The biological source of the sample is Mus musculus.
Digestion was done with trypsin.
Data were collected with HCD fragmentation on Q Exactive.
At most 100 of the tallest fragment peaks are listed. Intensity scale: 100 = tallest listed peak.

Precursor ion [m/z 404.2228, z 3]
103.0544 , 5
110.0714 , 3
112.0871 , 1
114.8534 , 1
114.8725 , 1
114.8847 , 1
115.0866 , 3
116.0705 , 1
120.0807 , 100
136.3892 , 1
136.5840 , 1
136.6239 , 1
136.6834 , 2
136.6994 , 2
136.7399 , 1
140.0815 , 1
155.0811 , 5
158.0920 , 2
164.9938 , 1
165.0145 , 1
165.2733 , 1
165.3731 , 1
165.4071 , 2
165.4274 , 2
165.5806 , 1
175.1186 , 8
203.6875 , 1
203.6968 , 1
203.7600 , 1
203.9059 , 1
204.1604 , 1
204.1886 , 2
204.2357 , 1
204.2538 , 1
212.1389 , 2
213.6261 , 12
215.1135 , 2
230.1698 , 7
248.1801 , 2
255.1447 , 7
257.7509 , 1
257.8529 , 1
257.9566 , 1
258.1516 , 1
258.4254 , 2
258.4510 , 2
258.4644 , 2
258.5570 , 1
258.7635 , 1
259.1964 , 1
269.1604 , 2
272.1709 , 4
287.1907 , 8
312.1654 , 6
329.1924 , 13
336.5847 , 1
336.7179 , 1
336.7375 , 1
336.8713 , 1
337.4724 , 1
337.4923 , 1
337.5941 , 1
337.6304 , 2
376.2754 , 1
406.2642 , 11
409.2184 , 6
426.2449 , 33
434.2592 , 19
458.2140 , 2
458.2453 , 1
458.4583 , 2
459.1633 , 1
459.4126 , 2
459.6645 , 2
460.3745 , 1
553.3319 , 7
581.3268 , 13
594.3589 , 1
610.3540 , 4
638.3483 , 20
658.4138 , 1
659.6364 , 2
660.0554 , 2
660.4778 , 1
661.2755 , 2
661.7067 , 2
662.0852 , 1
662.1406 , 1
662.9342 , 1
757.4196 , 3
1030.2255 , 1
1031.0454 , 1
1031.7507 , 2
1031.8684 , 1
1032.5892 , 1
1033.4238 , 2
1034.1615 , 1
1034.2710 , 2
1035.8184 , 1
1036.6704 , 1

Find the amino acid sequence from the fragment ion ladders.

Since the precursor at m/z 404.2228 has charge 3+, its neutral mass is 1209.647 Da.

Series: y; read from: C-terminus; start: water plus a proton (19.018):
y1 175.1186: +156.1008 = R
y2 272.1709: +97.0523 = P
y3 329.1924: +57.0215 = G
y4 426.2449: +97.0525 = P
The gap from the last y ion to the whole peptide (MH+) is 784.41, which corresponds to an open gap

The b series is read from the N-terminus and starts from a proton (1.007):
b1 287.1907: +286.1834 = G with the terminal +229.16
b2 434.2592: +147.0685 = F
b3 581.3268: +147.0676 = F
b4 638.3483: +57.0215 = G

The complement of y 426.2449 lies 147.07 from b 638.3483: F

The matched sequence, [TMT6plex]-GFFGFPGPR, has a theoretical mass of 1209.650 Da.

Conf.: very strong, 99%
Labelled peaks:
112.0871: Imm-R-NH3
120.0807: Imm-F
155.0811: PG internal
158.0920: y1-NH3
175.1186: y1
213.6261: y4^2
230.1698: cleaved tag
255.1447: y2-NH3
259.1964: a1
272.1709: y2
287.1907: b1
312.1654: y3-NH3
329.1924: y3
406.2642: a2
409.2184: y4-NH3
426.2449: y4
434.2592: b2
553.3319: a3
581.3268: b3
610.3540: a4
638.3483: b4